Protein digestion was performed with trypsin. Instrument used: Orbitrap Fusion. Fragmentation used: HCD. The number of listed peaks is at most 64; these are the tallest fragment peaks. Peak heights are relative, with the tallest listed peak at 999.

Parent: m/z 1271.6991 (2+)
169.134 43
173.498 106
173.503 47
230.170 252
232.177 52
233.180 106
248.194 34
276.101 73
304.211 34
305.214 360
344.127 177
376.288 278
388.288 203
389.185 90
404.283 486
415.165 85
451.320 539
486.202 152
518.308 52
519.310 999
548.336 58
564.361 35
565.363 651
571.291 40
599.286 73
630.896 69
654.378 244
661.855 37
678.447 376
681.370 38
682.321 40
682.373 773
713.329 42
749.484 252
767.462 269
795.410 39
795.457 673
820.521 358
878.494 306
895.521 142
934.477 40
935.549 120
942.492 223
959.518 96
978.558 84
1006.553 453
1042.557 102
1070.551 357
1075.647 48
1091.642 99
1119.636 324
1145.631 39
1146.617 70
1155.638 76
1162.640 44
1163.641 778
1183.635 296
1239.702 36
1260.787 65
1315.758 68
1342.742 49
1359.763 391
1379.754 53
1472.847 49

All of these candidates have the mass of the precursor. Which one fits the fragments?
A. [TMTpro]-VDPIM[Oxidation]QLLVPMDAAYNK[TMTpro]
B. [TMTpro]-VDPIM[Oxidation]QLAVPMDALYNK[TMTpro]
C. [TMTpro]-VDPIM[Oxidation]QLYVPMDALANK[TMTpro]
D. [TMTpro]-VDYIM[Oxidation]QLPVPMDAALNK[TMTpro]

Option: D; peptide: [TMTpro]-VDYIM[Oxidation]QLPVPMDAALNK[TMTpro]. Per candidate, the matched b and y ions number 4 for A, 4 for B, 9 for C and 17 for D.

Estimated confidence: 0.99
Assigned peaks: internal M[Oxidation]Q at 276.10, cleaved tag at 305.21, internal PMD at 344.13, a1 at 376.29, internal IM[Oxidation]Q at 389.19, b1 at 404.28, internal PMDA at 415.17, y1 at 451.32, internal PMDAA at 486.20, b2 at 519.31, y2-NH3 at 548.34, y2 at 565.36, internal PMDAAL at 599.29, a3 at 654.38, y3 at 678.45, b3 at 682.37, y4 at 749.48, a4 at 767.46, b4 at 795.46, y5 at 820.52, b5-CH4SO at 878.49, y6 at 935.55, b5 at 942.49, b6-CH4SO at 1006.55, a6 at 1042.56, b6 at 1070.55, b7-CH4SO at 1119.64, y8-H2O at 1145.63, y8-NH3 at 1146.62, a7 at 1155.64, y8 at 1163.64, b7 at 1183.64, parent-CH4SO^2+ at 1239.70, b9-CH4SO at 1315.76, y10-NH3 at 1342.74, y10 at 1359.76, b9 at 1379.75, y11 at 1472.85